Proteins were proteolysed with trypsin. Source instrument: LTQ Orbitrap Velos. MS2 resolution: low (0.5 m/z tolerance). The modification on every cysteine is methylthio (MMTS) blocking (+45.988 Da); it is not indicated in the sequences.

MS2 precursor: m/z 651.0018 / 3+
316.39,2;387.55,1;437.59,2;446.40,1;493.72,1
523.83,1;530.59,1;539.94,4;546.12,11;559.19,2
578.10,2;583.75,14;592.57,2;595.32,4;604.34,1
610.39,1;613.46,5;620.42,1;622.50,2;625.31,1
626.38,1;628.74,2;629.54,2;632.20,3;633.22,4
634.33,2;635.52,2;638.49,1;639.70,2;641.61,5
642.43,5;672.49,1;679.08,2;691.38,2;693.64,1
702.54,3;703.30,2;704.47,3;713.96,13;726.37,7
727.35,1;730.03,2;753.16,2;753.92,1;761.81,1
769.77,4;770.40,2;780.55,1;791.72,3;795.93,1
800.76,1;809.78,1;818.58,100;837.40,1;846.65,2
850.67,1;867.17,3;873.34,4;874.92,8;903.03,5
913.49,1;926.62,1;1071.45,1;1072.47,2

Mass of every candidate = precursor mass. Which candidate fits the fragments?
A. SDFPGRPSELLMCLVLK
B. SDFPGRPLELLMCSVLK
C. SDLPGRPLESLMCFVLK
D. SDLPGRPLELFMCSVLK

Candidate D: SDLPGRPLELFMCSVLK.

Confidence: high
Fragment matches:
595.32,y5+
726.37,y6+
873.34,y7+
818.58,y14++
546.12,y14+++
874.92,y15++
583.75,y15+++
539.94,b10++
613.46,b11++
679.08,b12++
903.03,b16++
727.35,y6+ isotope